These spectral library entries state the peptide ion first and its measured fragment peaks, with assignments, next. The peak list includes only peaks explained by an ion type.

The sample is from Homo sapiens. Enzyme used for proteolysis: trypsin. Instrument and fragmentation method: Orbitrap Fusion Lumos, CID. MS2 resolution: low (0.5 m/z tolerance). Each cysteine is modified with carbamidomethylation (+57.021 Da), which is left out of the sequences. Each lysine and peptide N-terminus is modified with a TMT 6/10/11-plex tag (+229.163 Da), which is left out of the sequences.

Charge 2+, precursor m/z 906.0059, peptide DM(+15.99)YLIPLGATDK
(1435.8 17) = b11
(1156.8 6) = y9
(1091.6 4) = b7
(1043.7 14) = y8
(930.7 100) = y7
(897.0 5) = prec-H2O²⁺
(882.5 3) = b5 isotope
(881.5 50) = b5
(853.4 6) = a5
(768.4 19) = b4
(720.5 10) = y5
(655.4 4) = b3
(592.4 4) = y3
(376.2 20) = y1
(345.2 4) = b1
Match confidence: 99%

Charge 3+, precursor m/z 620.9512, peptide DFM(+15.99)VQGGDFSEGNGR
(1095.5 36) = b8
(995.5 65) = y10
(938.4 30) = y9
(923.5 19) = b6
(881.4 16) = y8
(866.5 58) = b5
(767.3 15) = y7 isotope
(766.5 42) = y7
(738.5 47) = b4
(639.4 55) = b3
(548.3 86) = b8²⁺
(532.4 42) = y5
(492.2 19) = b2
(462.4 75) = b6²⁺
(403.2 100) = y4
Match confidence: 99%